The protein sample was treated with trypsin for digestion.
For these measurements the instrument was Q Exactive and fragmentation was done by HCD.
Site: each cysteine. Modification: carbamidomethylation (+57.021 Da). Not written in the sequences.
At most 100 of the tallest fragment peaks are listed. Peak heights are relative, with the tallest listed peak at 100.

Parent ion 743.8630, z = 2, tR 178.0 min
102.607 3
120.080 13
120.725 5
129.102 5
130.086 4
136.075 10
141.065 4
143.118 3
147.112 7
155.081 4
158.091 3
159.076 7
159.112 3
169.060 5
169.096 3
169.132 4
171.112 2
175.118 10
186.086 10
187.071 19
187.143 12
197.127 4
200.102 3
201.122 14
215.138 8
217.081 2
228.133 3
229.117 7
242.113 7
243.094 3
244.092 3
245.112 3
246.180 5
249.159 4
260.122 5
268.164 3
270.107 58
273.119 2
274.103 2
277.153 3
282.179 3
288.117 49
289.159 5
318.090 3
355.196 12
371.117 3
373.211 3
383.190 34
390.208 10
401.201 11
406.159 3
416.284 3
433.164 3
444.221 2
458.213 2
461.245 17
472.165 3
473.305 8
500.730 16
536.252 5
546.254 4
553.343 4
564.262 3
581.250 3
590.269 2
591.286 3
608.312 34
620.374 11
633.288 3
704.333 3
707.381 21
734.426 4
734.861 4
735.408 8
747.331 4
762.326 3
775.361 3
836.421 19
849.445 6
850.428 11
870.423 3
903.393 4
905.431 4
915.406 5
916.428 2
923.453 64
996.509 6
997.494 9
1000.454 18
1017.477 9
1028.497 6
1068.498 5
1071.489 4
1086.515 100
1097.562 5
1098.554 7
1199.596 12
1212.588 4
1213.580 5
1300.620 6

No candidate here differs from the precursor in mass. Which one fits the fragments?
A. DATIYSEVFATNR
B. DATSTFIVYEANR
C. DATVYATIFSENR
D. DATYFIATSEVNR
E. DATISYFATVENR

Which one? A, DATIYSEVFATNR. Matched b and y fragment ions: 14 for A, 5 for B, 5 for C, 5 for D and 8 for E.

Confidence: high
Fragment annotation: imm. F (120.08), imm. Y (136.08), y1-NH3+ (158.09), a2+ (159.08), b2-H2O+ (169.06), y1+ (175.12), b2+ (187.07), internal-TI-CO (187.14), internal-TI-H2O (197.13), internal-EV-CO (201.12), internal-TI (215.14), internal-SE (217.08), internal-EV (229.12), internal-IY-CO (249.16), a3+ (260.12), b3-H2O+ (270.11), internal-IY (277.15), b3+ (288.12), y2+ (289.16), b4-H2O+ (383.19), y3+ (390.21), b4+ (401.20), y4-NH3+ (444.22), y4+ (461.25), b5-H2O+ (546.25), b5+ (564.26), y5-NH3+ (591.29), y5+ (608.31), b6-H2O+ (633.29), y6+ (707.38), b7-H2O+ (762.33), y7+ (836.42), y8+ (923.45), y9-H2O+ (1068.50), y9+ (1086.52), y10+ (1199.60)